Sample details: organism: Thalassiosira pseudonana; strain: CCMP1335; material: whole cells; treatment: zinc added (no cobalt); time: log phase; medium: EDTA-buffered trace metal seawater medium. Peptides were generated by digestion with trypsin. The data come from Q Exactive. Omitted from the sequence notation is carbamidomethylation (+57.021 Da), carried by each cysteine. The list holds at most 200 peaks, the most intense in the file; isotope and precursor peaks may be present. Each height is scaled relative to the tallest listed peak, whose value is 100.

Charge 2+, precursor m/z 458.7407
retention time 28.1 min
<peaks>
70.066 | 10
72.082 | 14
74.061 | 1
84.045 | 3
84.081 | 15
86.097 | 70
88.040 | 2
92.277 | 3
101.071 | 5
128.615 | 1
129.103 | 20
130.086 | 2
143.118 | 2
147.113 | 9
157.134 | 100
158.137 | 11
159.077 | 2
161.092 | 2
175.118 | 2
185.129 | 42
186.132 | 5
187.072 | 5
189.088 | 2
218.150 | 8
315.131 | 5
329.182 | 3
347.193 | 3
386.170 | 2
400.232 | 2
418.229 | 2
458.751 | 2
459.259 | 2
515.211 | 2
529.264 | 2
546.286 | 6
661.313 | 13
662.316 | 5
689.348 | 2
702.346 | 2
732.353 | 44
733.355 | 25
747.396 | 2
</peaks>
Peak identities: 147.113 (y(1)) | 218.150 (y(2)) | 347.193 (y(3)) | 418.229 (y(4)) | 546.286 (y(5)) | 661.313 (y(6)) | 732.353 (y(7)) | 185.129 (b(2)) | 129.103 (y(1)-H2O) | 130.086 (y(1)-NH3) | 329.182 (y(3)-H2O) | 529.264 (y(5)-NH3) | 157.134 (a(2)) | 159.077 (int. AD-CO) | 187.072 (int. AD) | 315.131 (int. ADQ) | 386.170 (int. ADQA) | 84.045 (E-H2O immonium) | 84.081 (K-NH3 immonium) | 86.097 (L/I immonium) | 88.040 (D immonium) | 101.071 (Q immonium) | 158.137 (a(2) 13C) | 186.132 (b(2) 13C) | 662.316 (y(6) 13C) | 733.355 (y(7) 13C)
Best match: ALADQAEAK
Posterior probability: 99%
Modifications: none
Backbone bonds with an ion: 7 of 8
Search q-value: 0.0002
Neutral mass: 915.467 Da